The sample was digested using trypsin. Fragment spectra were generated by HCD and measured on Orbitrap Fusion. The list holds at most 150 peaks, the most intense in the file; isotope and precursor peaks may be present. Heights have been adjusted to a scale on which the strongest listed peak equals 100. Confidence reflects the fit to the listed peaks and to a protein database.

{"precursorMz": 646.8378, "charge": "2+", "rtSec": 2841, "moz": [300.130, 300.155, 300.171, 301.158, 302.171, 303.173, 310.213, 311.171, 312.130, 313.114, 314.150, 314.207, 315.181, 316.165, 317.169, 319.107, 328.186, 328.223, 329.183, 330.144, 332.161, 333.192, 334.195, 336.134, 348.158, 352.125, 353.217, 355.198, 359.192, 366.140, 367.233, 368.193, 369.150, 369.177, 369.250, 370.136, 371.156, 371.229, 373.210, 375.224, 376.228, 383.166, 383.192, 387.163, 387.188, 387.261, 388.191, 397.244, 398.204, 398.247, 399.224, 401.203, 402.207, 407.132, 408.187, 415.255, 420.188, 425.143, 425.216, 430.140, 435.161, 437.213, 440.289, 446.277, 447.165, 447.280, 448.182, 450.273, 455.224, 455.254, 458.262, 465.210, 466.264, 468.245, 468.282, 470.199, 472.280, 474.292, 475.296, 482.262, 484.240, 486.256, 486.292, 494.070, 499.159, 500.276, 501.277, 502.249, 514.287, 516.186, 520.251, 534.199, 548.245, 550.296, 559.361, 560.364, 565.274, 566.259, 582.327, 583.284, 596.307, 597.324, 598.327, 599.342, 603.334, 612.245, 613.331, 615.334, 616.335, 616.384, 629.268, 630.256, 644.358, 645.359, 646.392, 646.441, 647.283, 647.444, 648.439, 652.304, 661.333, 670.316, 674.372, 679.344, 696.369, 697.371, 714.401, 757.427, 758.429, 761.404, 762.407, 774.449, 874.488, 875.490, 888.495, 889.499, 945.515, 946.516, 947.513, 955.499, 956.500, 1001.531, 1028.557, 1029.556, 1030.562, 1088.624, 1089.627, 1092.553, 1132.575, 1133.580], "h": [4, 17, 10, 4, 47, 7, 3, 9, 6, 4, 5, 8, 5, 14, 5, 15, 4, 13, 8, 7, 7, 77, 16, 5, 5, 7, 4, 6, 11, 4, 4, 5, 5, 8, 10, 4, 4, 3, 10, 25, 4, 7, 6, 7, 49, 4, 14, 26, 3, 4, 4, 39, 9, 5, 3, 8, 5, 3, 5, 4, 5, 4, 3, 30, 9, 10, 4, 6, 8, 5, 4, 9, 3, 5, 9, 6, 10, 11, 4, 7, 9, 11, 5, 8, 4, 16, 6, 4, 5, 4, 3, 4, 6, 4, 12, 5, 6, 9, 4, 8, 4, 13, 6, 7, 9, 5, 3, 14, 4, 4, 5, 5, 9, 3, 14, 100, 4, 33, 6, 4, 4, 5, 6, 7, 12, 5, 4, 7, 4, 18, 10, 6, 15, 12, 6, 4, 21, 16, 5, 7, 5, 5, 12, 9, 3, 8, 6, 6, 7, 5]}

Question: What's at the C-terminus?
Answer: Lysine, i.e. K.

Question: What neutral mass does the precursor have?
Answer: The neutral mass is 1291.661 Da, from (m/z − 1.00728) × 2.

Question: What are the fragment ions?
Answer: 333.19 y2+ +WK; 446.28 y3+ +L; 559.36 y4+ +L; 774.45 y6+ +QS; 888.50 y7+ +N; 945.52 y8+ +G; 1092.55 y9+ +M[Oxidation]; 348.16 b3+ +SIM[Oxidation]; 315.18 y2-H2O+; 316.17 y2-NH3+; 757.43 y6-NH3+; 1028.56 y9-CH4SO+; 330.14 b3-H2O+; 455.22 b5-CH4SO+; 583.28 b6-CH4SO+; 629.27 b6-H2O+; 630.26 b6-NH3+; 670.32 b7-CH4SO+; 300.13 int(GNQ); 311.17 int(QSL-H2O); 314.21 int(SLL); 319.11 int(M[Oxidation]GN); 329.18 int(QSL); 387.16 int(GNQS); 447.17 int(M[Oxidation]GNQ); 317.17 y2-NH3+ 13C; 334.20 y2+ 13C; 447.28 y3+ 13C; 560.36 y4+ 13C; 758.43 y6-NH3+ 13C; 889.50 y7+ 13C; 946.52 y8+ 13C; 947.51 y8+ 13C2; 1029.56 y9-CH4SO+ 13C; 1030.56 y9-CH4SO+ 13C2

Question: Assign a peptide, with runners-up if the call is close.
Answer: SIM[Oxidation]GNQSLLWK
Conf.: 0.99

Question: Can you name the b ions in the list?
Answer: b3.

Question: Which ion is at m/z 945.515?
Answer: Ion: y8+. m/z: 945.515. Corresponds to the last 8 residues (GNQSLLWK), charge 1+.

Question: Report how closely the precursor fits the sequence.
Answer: Expected m/z 646.8370; deviation +1.2 ppm.